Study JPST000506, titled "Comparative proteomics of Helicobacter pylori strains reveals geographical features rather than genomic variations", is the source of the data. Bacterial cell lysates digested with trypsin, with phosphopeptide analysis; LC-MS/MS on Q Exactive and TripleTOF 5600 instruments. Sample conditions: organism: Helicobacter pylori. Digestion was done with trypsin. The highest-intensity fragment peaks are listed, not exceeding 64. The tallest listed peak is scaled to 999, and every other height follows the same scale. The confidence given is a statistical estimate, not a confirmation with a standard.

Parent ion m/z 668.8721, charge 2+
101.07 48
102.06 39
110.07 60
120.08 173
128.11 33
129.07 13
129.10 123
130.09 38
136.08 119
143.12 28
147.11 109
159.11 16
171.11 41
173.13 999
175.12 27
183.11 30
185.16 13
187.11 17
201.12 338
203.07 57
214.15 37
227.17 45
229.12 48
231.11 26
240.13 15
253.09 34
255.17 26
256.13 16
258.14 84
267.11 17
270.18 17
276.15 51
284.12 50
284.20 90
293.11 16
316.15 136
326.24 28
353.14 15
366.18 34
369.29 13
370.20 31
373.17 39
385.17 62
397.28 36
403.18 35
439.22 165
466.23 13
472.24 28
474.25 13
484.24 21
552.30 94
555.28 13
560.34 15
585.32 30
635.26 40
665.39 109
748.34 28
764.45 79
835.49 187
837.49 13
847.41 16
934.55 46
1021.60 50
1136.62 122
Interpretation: SLDSVAVLLYEK (very high, 99%)
Modifications: none
Precursor error: +0.8 ppm
Explained intensity: 80%
Cleavages seen: 10 of 11
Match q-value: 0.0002
Residues whose order the peaks leave open: S1-L2
Labelled peaks:
102.06,imm. E
129.10,y1-H2O
130.09,y1-NH3
136.08,imm. Y
143.12,internal-VA-CO
147.11,y1
159.11,internal-SV-CO
171.11,internal-VA
173.13,a2
183.11,b2-H2O
187.11,internal-SV
201.12,b2
203.07,internal-DS
227.17,internal-LL
229.12,internal-LD
258.14,y2-H2O
270.18,internal-VAV
276.15,y2
284.20,internal-AVL
293.11,internal-YE
316.15,b3
326.24,internal-VLL
373.17,internal-DSVA
385.17,b4-H2O
397.28,internal-AVLL
403.18,b4
439.22,y3
484.24,b5-H2O
552.30,y4
555.28,b6-H2O
665.39,y5
764.45,y6
835.49,y7
934.55,y8
1021.60,y9
1136.62,y10